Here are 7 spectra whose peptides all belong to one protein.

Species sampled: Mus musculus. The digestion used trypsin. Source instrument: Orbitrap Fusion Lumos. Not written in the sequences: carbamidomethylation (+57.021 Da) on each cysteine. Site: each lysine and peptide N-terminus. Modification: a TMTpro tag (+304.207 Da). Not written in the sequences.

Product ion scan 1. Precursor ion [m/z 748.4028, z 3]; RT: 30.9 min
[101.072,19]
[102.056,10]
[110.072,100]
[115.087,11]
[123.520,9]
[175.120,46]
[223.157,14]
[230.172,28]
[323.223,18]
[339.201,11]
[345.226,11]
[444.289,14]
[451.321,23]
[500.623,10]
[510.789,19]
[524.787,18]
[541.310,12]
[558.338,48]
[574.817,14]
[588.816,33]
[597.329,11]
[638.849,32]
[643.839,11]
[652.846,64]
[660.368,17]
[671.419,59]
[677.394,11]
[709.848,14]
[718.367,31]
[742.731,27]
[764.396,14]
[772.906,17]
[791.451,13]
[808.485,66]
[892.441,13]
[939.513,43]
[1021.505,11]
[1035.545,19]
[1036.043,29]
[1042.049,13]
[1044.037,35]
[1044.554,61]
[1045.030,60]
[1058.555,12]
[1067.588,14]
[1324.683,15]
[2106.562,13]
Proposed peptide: RSELEEQQMHLNVGLR, secure, 99%
Fragment assignments:
- 101.072: imm Q
- 102.056: imm E
- 110.072: imm H
- 175.120: y1
- 339.201: b3 2+
- 345.226: y3
- 444.289: y4
- 524.787: b6 2+
- 541.310: y5-NH3
- 558.338: y5
- 588.816: b7 2+
- 643.839: b8-H2O 2+
- 652.846: b8 2+
- 660.368: b3-NH3
- 671.419: y6
- 677.394: b3
- 709.848: b9-NH3 2+
- 718.367: b9 2+
- 742.731: prec-NH3 3+
- 791.451: y7-NH3
- 808.485: y7
- 939.513: y8
- 1067.588: y9
- 1324.683: y11

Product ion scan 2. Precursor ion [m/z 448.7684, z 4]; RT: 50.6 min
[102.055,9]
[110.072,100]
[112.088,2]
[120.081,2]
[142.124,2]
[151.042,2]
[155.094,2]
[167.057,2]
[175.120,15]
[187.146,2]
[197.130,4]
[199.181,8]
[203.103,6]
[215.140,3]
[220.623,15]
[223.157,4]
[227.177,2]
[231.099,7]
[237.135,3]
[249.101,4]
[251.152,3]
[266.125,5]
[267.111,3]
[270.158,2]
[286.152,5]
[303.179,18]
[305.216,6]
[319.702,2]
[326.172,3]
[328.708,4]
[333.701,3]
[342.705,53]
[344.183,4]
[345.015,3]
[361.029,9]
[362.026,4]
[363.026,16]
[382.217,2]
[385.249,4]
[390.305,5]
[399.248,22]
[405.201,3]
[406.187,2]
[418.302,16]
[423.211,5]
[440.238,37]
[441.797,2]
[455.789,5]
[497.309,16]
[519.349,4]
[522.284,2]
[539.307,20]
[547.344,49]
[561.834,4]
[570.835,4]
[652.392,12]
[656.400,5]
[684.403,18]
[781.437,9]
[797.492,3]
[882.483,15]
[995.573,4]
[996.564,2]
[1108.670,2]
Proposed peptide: LEHLITELVHQR, secure, 99%
Fragment assignments:
- 102.055: imm E
- 110.072: imm H
- 112.088: imm R-NH3
- 175.120: y1
- 187.146: internal IT-CO
- 197.130: internal IT-H2O
- 199.181: internal LI-CO
- 203.103: internal TE-CO
- 215.140: internal IT
- 220.623: y3 2+
- 223.157: internal HL-CO
- 227.177: internal LI
- 231.099: internal TE
- 237.135: internal VH
- 249.101: internal EH-H2O
- 251.152: internal HL
- 266.125: internal HQ
- 267.111: internal EH
- 270.158: y4 2+
- 286.152: y2-NH3
- 303.179: y2
- 305.216: tag ion
- 326.172: internal ITE-H2O
- 333.701: b3-H2O 2+
- 342.705: b3 2+
- 344.183: internal ITE
- 382.217: y6-H2O 2+
- 390.305: a1
- 399.248: b4 2+
- 418.302: b1
- 423.211: y3-NH3
- 440.238: y3
- 455.789: b5 2+
- 497.309: b6-H2O 2+
- 519.349: a2
- 522.284: y4-NH3
- 539.307: y4
- 547.344: b2
- 561.834: b7-H2O 2+
- 570.835: b7 2+
- 652.392: y5
- 684.403: b3
- 781.437: y6
- 797.492: b4
- 882.483: y7
- 995.573: y8

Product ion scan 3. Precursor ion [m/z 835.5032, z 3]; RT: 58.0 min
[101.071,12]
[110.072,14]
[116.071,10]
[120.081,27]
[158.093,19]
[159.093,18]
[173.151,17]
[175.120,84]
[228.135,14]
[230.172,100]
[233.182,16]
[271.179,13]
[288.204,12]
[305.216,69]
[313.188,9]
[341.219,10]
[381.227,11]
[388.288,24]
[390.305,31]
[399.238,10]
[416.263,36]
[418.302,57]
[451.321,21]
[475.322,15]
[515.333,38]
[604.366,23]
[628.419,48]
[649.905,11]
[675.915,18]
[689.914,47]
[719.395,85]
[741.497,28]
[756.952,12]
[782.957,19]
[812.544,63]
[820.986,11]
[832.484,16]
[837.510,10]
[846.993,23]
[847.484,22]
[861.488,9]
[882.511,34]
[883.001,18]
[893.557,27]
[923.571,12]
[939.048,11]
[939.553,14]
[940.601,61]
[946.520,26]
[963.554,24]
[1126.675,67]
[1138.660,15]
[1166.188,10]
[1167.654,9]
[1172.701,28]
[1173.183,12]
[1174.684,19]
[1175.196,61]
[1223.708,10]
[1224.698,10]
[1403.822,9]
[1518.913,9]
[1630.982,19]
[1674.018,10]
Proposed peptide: LGEDLNKWQALLVQIR, secure, 99%
Fragment assignments:
- 101.071: imm Q
- 158.093: y1-NH3
- 159.093: imm W
- 175.120: y1
- 228.135: internal LN
- 271.179: y2-NH3
- 288.204: y2
- 305.216: tag ion
- 313.188: internal QAL
- 341.219: internal LVQ
- 390.305: a1
- 399.238: y3-NH3
- 416.263: y3
- 418.302: b1
- 475.322: b2
- 515.333: y4
- 604.366: b3
- 628.419: y5
- 689.914: b7 2+
- 719.395: b4
- 741.497: y6
- 782.957: b8 2+
- 812.544: y7
- 832.484: b5
- 846.993: b9 2+
- 882.511: b10 2+
- 893.557: y12 2+
- 923.571: y8-NH3
- 939.048: b11 2+
- 939.553: b11 2+ isotope
- 940.601: y8
- 946.520: b6
- 1126.675: y9

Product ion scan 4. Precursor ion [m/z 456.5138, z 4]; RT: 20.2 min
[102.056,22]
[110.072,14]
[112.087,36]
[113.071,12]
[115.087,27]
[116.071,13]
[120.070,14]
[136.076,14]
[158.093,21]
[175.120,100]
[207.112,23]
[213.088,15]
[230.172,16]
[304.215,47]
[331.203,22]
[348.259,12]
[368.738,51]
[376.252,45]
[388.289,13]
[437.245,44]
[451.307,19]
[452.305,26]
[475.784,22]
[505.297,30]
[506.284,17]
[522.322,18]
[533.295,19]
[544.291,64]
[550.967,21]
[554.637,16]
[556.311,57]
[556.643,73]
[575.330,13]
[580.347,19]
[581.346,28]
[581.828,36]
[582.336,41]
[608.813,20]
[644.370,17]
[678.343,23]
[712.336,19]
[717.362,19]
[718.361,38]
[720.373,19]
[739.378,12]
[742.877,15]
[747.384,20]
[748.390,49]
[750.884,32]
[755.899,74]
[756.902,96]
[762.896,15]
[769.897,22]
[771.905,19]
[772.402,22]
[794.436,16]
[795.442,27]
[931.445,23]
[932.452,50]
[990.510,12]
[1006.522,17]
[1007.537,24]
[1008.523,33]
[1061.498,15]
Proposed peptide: AERPDVDEKR, secure, 99%
Fragment assignments:
- 102.056: imm E
- 112.087: imm R-NH3
- 158.093: y1-NH3
- 175.120: y1
- 304.215: y2 2+
- 331.203: b3 2+
- 348.259: a1
- 368.738: y3 2+
- 376.252: b1
- 437.245: b5 2+
- 475.784: y5 2+
- 505.297: b2
- 533.295: y6 2+
- 544.291: b7 2+
- 581.828: y7 2+
- 608.813: b8 2+
- 644.370: b3-NH3

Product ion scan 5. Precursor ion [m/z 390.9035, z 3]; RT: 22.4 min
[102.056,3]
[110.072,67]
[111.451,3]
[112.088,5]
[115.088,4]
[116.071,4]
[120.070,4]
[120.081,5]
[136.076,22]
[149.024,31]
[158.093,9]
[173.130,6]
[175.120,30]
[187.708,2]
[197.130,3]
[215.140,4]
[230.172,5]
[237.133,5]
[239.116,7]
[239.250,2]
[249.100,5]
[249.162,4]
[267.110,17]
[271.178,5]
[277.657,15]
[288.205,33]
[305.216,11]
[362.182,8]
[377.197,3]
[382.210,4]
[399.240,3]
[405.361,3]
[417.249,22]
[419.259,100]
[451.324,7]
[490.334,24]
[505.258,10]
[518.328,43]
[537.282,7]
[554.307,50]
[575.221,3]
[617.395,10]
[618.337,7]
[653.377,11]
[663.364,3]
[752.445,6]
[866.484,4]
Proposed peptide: NVVHELR, secure, 99%
Fragment assignments:
- 102.056: imm E
- 110.072: imm H
- 112.088: imm R-NH3
- 158.093: y1-NH3
- 175.120: y1
- 237.133: internal VH
- 239.116: internal HE-CO
- 249.100: internal HE-H2O
- 267.110: internal HE
- 271.178: y2-NH3
- 277.657: y4 2+
- 288.205: y2
- 305.216: tag ion
- 399.240: y3-H2O
- 417.249: y3
- 419.259: b1
- 490.334: a2
- 518.328: b2
- 537.282: y4-NH3
- 554.307: y4
- 617.395: b3
- 653.377: y5
- 752.445: y6

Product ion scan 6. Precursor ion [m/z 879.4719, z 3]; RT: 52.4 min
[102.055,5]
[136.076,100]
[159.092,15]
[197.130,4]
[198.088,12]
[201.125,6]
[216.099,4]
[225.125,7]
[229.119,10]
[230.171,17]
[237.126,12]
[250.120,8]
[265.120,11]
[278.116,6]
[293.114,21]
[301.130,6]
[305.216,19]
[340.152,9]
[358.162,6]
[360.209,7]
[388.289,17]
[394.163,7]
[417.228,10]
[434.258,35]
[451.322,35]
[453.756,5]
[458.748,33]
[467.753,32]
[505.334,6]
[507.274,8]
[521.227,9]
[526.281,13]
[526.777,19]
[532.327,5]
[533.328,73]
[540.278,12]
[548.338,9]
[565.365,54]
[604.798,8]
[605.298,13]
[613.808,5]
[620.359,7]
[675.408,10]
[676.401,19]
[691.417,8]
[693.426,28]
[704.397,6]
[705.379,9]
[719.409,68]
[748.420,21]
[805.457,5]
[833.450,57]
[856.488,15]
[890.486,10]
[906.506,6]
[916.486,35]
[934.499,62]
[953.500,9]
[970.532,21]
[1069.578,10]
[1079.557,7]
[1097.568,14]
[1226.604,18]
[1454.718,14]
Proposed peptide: EVWNTYELDLVNYQNK, secure, 99%
Fragment assignments:
- 102.055: imm E
- 136.076: imm Y
- 159.092: imm W
- 198.088: internal NT-H2O
- 201.125: internal LD-CO
- 216.099: internal NT
- 229.119: internal LD
- 237.126: internal TY-CO
- 250.120: internal NY-CO
- 265.120: internal TY
- 278.116: internal NY
- 293.114: internal YE
- 301.130: internal WN
- 305.216: tag ion
- 340.152: internal ELD-H2O
- 358.162: internal ELD
- 394.163: internal TYE
- 434.258: b1
- 451.322: y1
- 505.334: a2
- 521.227: internal YELD
- 533.328: b2
- 548.338: y2-NH3
- 565.365: y2
- 676.401: y3-NH3
- 691.417: a3
- 693.426: y3
- 719.409: b3
- 805.457: a4
- 833.450: b4
- 856.488: y4
- 906.506: a5
- 916.486: b5-H2O
- 934.499: b5
- 953.500: y5-NH3
- 970.532: y5
- 1079.557: b6-H2O
- 1097.568: b6
- 1226.604: b7
- 1454.718: b9

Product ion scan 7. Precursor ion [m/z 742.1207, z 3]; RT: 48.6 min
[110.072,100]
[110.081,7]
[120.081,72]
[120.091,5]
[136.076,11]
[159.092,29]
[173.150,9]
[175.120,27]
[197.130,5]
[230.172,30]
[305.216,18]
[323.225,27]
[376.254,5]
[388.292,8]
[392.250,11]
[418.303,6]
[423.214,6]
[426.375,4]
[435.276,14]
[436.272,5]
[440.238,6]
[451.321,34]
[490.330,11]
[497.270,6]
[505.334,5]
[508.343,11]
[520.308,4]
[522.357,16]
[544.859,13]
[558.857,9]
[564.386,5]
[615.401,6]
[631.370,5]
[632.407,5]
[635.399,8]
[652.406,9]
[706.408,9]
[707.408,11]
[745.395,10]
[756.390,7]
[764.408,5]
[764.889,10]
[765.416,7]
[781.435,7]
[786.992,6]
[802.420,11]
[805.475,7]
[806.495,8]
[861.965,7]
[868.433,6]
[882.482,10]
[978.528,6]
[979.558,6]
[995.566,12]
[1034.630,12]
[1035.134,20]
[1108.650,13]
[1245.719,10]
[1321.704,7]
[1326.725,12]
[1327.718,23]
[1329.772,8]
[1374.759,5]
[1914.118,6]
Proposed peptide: KLEHLITELVHQR, secure, 99%
Fragment assignments:
- 110.072: imm H
- 175.120: y1
- 305.216: tag ion
- 423.214: y3-NH3
- 440.238: y3
- 490.330: b3 2+
- 558.857: b4 2+
- 615.401: b5 2+
- 764.408: y6-NH3
- 781.435: y6
- 786.992: b8 2+
- 882.482: y7
- 995.566: y8
- 1108.650: y9
- 1245.719: y10
- 1374.759: y11

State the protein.
Cytoplasmic dynein 1 heavy chain 1 (Dync1h1, Q9JHU4).